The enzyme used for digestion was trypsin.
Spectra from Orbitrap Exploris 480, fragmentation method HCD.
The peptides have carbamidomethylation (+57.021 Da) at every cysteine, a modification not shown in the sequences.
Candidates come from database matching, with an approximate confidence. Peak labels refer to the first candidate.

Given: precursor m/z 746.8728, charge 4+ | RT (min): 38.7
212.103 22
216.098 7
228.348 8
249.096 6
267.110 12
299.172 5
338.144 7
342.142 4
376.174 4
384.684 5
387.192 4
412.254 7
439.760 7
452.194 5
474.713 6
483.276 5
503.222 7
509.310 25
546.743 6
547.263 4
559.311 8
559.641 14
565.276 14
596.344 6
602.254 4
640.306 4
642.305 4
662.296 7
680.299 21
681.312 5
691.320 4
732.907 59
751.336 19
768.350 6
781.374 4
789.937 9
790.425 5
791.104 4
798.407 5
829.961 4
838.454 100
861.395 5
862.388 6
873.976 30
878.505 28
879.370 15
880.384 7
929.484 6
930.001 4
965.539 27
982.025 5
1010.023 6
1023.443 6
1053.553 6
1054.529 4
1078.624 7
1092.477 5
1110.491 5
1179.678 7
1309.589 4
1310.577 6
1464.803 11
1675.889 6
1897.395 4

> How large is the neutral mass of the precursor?
2983.462 Da [(m/z − 1.00728) × 4].

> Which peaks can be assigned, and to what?
412.254: y4 | 509.310: y5 +P | 596.344: y6 +S | 878.505: y9 +PGK | 439.760: y9(2+) | 965.539: y10 +S | 483.276: y10(2+) | 1078.624: y11 +I | 1179.678: y12 +T | 1464.803: y15 +PST | 732.907: y15(2+) | 789.937: y16(2+) +N | 1675.889: y17 +P | 838.454: y17(2+) | 559.311: y17(3+) | 873.976: y18(2+) +A | 1010.023: y21(2+) +GSQ | 1053.553: y22(2+) +S | 267.110: b2 +EH | 338.144: b3 +A | 452.194: b4 +N | 565.276: b5 +I | 680.299: b6 +D | 751.336: b7 +A | 376.174: b7(2+) | 1023.443: b10 +QSG | 1110.491: b11 +S | 1309.589: b13 +QA | 929.484: y19-NH3(2+) | 249.096: b2-H2O | 547.263: b5-H2O | 662.296: b6-H2O | 861.395: b8-H2O | 474.713: b9-H2O(2+) | 503.222: b10-H2O(2+) | 1092.477: b11-H2O | 546.743: b11-H2O(2+) | 212.103: internal-PN | 216.098: internal-QS | 299.172: internal-ANI | 559.641: y17(3+) 13C

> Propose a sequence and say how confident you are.
EHANIDAQSGSQAPNPSTTISPGKSPPPAK (99%)

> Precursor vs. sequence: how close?
The expected m/z is 746.8732, making the error -0.5 ppm.

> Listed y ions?
y4, y5, y6, y9, y10, y11, y12, y15, y16, y17, y18, y21 and y22.

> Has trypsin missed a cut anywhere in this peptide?
The sequence shows 1: after K24.

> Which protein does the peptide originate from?
NAD-dependent protein deacetylase sirtuin-2 (Sirt2, Q8VDQ8), residues 348 to 377.